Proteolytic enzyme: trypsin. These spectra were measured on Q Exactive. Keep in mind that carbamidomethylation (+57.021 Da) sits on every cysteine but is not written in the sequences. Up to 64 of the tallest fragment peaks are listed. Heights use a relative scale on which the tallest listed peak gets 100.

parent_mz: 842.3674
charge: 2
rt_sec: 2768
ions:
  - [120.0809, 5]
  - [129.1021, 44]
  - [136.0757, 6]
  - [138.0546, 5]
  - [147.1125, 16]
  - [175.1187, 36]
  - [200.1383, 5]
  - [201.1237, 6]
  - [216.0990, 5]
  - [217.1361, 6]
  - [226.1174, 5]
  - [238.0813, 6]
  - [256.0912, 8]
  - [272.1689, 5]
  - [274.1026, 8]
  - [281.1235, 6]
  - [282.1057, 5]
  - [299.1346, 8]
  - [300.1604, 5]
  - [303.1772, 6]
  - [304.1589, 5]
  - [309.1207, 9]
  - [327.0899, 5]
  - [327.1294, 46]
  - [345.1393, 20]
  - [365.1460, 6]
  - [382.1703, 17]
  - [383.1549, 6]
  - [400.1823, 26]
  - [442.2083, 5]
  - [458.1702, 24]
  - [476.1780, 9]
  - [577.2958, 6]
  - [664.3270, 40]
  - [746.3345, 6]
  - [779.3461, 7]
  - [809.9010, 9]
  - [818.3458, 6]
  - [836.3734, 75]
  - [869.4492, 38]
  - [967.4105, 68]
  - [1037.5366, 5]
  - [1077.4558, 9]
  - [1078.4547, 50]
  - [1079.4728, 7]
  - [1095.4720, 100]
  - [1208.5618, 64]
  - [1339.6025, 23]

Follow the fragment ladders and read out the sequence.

Precursor m/z 842.3674 at 2+ works out to 1682.720 Da neutral mass.

y ladder as read from the C-terminus, with water plus a proton (19.018) as the base:
y1 175.1187: +156.1009 = R
y2 304.1589: +129.0402 = E
y 577.2958: +273.1369 = residues left unassigned
y 664.3270: +87.0312 = S
y 779.3461: +115.0191 = D
y 836.3734: +57.0273 = G
y 967.4105: +131.0371 = M
y 1095.4720: +128.0615 = Q
y 1208.5618: +113.0898 = L/I
y 1339.6025: +131.0407 = M
From the last y ion to the whole peptide (MH+): 344.13 = residues left unassigned

b ions in order from the N-terminus, measured from a proton (1.007):
b 274.1026: +273.0953 = a gap, perhaps C(+57.02) + L/I, or S + W
b 345.1393: +71.0367 = A
b 476.1780: +131.0387 = M

What the steps support is [273.0953]AMLQMGDS[273.1369]ER; they leave the rest open. Leu and Ile weigh the same, so both are written L.

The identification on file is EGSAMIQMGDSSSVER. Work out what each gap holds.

EGS accounts for the 273.0953 gap (calc. 273.096).
SSV accounts for the 273.1369 gap (calc. 273.132).
Peptide mass: 1682.724 Da (calculated).

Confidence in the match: 0.99
Fragment annotation: 1095.4720 y10; 836.3734 y8; 967.4105 y9; 1208.5618 y11; 1078.4547 y10-NH3; 327.1294 b4-H2O; 664.3270 y6; 175.1187 y1; 458.1702 b5-H2O; 1339.6025 y12; 345.1393 b4; 1077.4558 y10-H2O; 476.1780 b5; 274.1026 b3; 256.0912 b3-H2O; 779.3461 y7; 577.2958 y5; 216.0990 int(GSA); 304.1589 y2